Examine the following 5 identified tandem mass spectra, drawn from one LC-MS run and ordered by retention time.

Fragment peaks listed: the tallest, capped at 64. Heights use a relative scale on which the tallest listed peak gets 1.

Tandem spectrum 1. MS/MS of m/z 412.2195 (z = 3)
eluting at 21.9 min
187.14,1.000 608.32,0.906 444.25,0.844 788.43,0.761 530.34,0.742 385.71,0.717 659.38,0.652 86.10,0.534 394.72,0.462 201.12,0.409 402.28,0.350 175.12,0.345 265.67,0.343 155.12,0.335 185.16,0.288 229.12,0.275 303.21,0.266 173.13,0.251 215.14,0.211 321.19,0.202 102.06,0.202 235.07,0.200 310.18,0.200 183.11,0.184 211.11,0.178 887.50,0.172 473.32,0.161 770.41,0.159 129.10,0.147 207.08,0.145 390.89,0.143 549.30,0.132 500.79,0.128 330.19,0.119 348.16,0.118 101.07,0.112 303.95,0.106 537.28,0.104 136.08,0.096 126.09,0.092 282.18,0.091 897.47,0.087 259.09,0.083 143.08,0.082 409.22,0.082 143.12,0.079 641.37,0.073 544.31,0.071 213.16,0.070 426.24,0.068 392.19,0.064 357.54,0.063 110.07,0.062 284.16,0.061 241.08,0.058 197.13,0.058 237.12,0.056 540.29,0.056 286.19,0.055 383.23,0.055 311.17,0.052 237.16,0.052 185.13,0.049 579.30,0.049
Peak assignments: y1 175.12; y2 303.21; y3 402.28; y4 473.32; y4²⁺ 237.16; y5 530.34; y5²⁺ 265.67; y6 659.38; y6²⁺ 330.19; y7 788.43; y7²⁺ 394.72; y8 887.50; y8²⁺ 444.25; y9²⁺ 500.79; y10²⁺ 544.31; b2 235.07; b3 348.16; y2-NH3 286.19; y6-H2O 641.37; y6-H2O²⁺ 321.19; y7-H2O 770.41; y7-H2O²⁺ 385.71; b3-CH4SO 284.16; b4-CH4SO 383.23; a2 207.08; parent-CH4SO³⁺ 390.89; internal-SL-CO 173.13; internal-SL-H2O 183.11; internal-LV-CO 185.16; internal-SL 201.12; internal-VE-H2O 211.11; internal-LV 213.16; internal-VE 229.12; internal-EE-H2O 241.08; internal-EE 259.09; Imm-L/I 86.10; Imm-E 102.06
Assignment: M(+15.99)SLVEEGAVKR - high
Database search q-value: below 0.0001; Neutral mass: 1233.637 Da

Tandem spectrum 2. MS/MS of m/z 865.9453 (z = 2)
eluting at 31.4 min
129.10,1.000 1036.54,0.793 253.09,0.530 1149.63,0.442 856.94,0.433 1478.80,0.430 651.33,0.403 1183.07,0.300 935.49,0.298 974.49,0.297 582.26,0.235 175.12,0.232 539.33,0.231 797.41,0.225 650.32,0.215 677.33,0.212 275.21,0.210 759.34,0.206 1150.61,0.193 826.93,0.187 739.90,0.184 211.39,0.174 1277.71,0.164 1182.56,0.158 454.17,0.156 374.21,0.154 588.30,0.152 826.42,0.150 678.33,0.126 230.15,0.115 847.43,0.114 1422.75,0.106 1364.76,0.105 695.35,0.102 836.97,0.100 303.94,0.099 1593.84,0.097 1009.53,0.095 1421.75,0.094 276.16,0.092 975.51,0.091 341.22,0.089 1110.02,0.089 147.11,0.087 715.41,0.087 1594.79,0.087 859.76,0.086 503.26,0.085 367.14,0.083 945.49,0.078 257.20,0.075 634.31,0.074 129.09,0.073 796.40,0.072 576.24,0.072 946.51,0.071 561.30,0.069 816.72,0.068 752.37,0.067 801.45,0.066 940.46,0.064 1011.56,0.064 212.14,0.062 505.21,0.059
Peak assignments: y1 175.12; y3 374.21; y4 503.26; y6 715.41; y8 935.49; y9 1036.54; y10 1149.63; y11 1277.71; y12 1364.76; y13 1421.75; y14 1478.80; y14²⁺ 739.90; y15 1593.84; y15²⁺ 797.41; b2 253.09; b4 367.14; b5 454.17; b6 582.26; b7 695.35; b8 796.40; b7-H2O 677.33; b7-NH3 678.33; parent-H2O²⁺ 856.94; y13+i 1422.75
Assignment: HDGGSKITGYVIEAQR - high
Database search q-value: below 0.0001; Neutral mass: 1729.876 Da

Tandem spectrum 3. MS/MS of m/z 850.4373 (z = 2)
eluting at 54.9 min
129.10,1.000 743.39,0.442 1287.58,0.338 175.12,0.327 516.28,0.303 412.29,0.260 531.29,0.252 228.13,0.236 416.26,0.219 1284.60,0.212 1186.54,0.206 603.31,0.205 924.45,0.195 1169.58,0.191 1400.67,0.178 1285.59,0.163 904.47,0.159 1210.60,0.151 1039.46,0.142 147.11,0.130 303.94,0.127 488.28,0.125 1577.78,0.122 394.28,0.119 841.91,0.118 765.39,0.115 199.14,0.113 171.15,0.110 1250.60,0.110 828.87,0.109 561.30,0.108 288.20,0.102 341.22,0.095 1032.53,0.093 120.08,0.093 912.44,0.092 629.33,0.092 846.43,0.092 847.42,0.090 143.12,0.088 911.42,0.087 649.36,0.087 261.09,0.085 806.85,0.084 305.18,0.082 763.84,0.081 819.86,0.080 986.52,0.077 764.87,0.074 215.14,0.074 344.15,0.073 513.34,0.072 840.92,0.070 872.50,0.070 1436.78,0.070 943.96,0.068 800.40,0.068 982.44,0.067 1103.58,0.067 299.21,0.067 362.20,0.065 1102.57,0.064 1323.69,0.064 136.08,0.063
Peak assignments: y1 175.12; y3 416.26; y4 531.29; y7 872.50; y8 986.52; y10²⁺ 629.33; y12²⁺ 743.39; b10 1169.58; b11 1284.60; b8-NH3 924.45; parent-NH3²⁺ 841.91; internal-NLI 341.22; internal-DVE 344.15
Assignment: VDVERDNLIDDLQR - fairly high
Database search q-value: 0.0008; Neutral mass: 1698.860 Da
Probable co-eluting peptide: GLKLTFDSSFSPNTGK [z=2] - y1 147.11; b3 299.21; y3 305.18; b4 412.29; b5 513.34; y5 516.28; y6 603.31; y10 1039.46; y11 1186.54; y12 1287.58; y13 1400.67

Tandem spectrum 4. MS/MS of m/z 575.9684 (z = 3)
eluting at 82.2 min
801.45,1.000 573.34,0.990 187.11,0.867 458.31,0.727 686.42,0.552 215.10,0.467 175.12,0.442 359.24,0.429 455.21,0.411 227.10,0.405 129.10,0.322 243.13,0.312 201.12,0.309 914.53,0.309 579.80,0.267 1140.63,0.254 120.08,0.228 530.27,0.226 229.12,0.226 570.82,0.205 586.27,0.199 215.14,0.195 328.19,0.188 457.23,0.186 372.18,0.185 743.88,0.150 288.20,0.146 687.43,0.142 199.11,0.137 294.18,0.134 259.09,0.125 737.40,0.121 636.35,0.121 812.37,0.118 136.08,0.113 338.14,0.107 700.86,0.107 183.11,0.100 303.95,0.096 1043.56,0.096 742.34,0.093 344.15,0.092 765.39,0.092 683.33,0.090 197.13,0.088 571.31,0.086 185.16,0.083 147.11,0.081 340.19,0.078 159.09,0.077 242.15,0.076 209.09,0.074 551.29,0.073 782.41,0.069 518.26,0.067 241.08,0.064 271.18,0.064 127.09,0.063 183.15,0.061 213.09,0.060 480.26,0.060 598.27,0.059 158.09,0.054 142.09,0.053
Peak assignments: y1 175.12; y2 288.20; y3 359.24; y4 458.31; y5 573.34; y6 686.42; y7 801.45; y8 914.53; y10 1140.63; y10²⁺ 570.82; b2 215.10; b3 328.19; b4 457.23; b5 586.27; b6 683.33; b7 812.37; y1-NH3 158.09; y2-NH3 271.18; a2 187.11; internal-EP-CO 199.11; internal-ID-CO 201.12; internal-EP-H2O 209.09; internal-LE-CO 215.14; internal-EP 227.10; internal-ID 229.12; internal-EE-H2O 241.08; internal-LE 243.13; internal-EE 259.09; internal-PEI 340.19; internal-DLD 344.15; internal-LEE 372.18; internal-PEID 455.21
Assignment: DVLEEPEIDLDVALR - high
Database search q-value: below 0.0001; Neutral mass: 1724.883 Da

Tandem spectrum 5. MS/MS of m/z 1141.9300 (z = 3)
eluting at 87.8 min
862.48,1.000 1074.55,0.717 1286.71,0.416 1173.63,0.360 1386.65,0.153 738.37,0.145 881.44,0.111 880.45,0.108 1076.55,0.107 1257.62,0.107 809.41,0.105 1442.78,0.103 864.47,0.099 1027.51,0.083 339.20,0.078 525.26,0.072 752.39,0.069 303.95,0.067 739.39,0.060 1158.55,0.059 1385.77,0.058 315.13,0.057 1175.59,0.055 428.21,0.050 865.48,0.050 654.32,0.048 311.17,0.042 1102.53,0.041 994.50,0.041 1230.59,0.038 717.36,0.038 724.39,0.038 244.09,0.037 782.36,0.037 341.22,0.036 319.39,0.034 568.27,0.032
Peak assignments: y8 862.48; y10 1074.55; y11 1173.63; y12 1286.71; y13 1385.77; y14 1442.78; b4 428.21; b5 525.26; b7 738.37; b8 809.41; b9 880.45; b10 1027.51; b11 1158.55; b12 1257.62; b13 1386.65; internal-QD 244.09; internal-PNV 311.17; internal-QGE 315.13; internal-PIQ 339.20; internal-AGVI 341.22
Assignment: ALQDPNVAAFMVEPIQGEAGVIVPDPGYLTGVR - fairly high
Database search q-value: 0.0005; Neutral mass: 3422.768 Da

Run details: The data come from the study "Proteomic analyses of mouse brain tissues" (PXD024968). In terms of species, the sample is from Mus musculus. The peptides come from proteins digested with trypsin. Spectra from Q Exactive HF, fragmentation method HCD.